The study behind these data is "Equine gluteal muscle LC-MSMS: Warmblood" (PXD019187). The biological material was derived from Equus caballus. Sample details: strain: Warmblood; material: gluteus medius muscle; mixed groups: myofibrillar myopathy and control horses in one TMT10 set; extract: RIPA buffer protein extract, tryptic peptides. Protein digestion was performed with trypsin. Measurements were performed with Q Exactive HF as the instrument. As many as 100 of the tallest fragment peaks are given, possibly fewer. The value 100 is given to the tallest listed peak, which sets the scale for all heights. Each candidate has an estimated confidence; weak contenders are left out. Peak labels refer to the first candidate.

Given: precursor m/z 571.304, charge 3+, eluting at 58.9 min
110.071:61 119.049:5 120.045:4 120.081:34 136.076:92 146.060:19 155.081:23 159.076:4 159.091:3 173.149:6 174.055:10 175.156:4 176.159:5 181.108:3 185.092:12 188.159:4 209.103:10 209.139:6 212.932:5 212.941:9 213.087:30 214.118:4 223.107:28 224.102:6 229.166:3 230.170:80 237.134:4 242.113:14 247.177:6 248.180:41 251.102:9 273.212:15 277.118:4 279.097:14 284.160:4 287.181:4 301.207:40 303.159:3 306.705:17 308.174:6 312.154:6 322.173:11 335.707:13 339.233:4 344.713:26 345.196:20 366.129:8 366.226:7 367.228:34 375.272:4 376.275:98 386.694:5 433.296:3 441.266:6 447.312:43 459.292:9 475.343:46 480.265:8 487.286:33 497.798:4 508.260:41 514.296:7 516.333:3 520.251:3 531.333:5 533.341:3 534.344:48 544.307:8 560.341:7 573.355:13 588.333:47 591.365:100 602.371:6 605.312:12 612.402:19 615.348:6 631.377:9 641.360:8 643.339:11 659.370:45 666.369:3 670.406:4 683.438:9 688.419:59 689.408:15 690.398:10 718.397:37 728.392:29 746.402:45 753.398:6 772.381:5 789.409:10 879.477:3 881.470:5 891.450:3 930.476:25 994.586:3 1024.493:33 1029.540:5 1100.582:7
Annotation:
- y4, 591.365
- y1, 376.275
- immonium Y, 136.076
- whole tag, 230.170
- y5, 688.419
- y3, 534.344
- b3, 588.333
- b5, 746.402
- b4, 659.370
- y2, 447.312
- b1, 301.207
- b2, 487.286
- b7, 1024.493
- internal DP, 213.087
- b5-H2O, 728.392
- internal SY-CO, 223.107
- y5++, 344.713
- internal PG, 155.081
- a1, 273.212
- internal YD, 279.097
- internal PGS, 242.113
- y4-H2O, 573.355
- y5-H2O++, 335.707
- internal DP-CO, 185.092
- a2, 459.292
- internal SY, 251.102
- a4, 631.377
- internal SYD, 366.129
- b4-H2O, 641.360
- a3, 560.341
- internal PGS-H2O, 224.102
- y5-H2O, 670.406
- internal AS, 159.076
- y4-H2O++, 287.181
- immonium W, 159.091
- y3-H2O, 516.333
- b6-H2O, 891.450
Putative peptide: [TMT6plex]-AWTASYDPGSAK[TMT6plex]
Chance of being right: 99%
Modifications: a TMT 6/10/11-plex tag on the N-terminus and a TMT 6/10/11-plex tag on K12
Explained intensity: 60%
Bonds covered: 10 of 11
Measured neutral mass: 1710.890 Da
Residues whose order the peaks leave open: Y6-D7
Another precursor seems to contribute: [TMT6plex]-DYPLPDVAHVK[TMT6plex] (3+, m/z 571.33): y2 475.343, b2 508.260, b3 605.312, y3 612.402, y4 683.438, b4 718.397, b6 930.476, y7 994.586, b7 1029.540, b8 1100.582